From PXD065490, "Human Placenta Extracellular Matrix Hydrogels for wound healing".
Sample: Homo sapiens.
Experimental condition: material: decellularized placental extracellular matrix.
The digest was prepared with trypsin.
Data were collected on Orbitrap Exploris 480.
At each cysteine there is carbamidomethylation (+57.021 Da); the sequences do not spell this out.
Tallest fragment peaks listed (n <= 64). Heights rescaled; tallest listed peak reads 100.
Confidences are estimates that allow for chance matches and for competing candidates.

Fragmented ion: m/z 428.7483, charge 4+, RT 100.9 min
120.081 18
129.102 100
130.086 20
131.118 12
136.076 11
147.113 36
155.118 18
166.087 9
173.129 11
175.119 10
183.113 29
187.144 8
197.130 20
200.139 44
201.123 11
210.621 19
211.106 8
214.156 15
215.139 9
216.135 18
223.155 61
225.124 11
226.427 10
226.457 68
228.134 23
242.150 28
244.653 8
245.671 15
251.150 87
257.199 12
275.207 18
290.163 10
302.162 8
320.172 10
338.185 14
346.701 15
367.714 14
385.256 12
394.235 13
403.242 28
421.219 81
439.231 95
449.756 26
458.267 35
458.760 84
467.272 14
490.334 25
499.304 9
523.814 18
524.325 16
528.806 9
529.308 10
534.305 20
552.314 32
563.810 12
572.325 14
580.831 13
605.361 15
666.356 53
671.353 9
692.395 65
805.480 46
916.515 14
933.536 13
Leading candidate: HISTLNIQLSDSKKK
Reliability: confident
Mass error: +0.7 ppm; Share of listed intensity explained: 79%; Bond coverage: 12 of 14; From protein: Myosin-11 (MYH11, P35749)
Ion assignments: 147.113 -> y1, 275.207 -> y2, 490.334 -> y4, 245.671 -> y4(2+), 605.361 -> y5, 692.395 -> y6, 346.701 -> y6(2+), 805.480 -> y7, 403.242 -> y7(2+), 933.536 -> y8, 467.272 -> y8(2+), 523.814 -> y9(2+), 580.831 -> y10(2+), 251.150 -> b2, 338.185 -> b3, 439.231 -> b4, 552.314 -> b5, 666.356 -> b6, 129.102 -> y1-H2O, 130.086 -> y1-NH3, 257.199 -> y2-H2O, 394.235 -> y7-H2O(2+), 916.515 -> y8-NH3, 458.267 -> y8-H2O(2+), 458.760 -> y8-NH3(2+), 572.325 -> y10-NH3(2+), 320.172 -> b3-H2O, 421.219 -> b4-H2O, 534.305 -> b5-H2O, 223.155 -> a2, 173.129 -> internal IS-CO, 183.113 -> internal IS-H2O, 187.144 -> internal TL-CO, 197.130 -> internal TL-H2O, 200.139 -> internal LN-CO, 201.123 -> internal IS, 214.156 -> internal IQ-CO, 215.139 -> internal TL, 216.135 -> internal SK, 228.134 -> internal LN, 242.150 -> internal IQ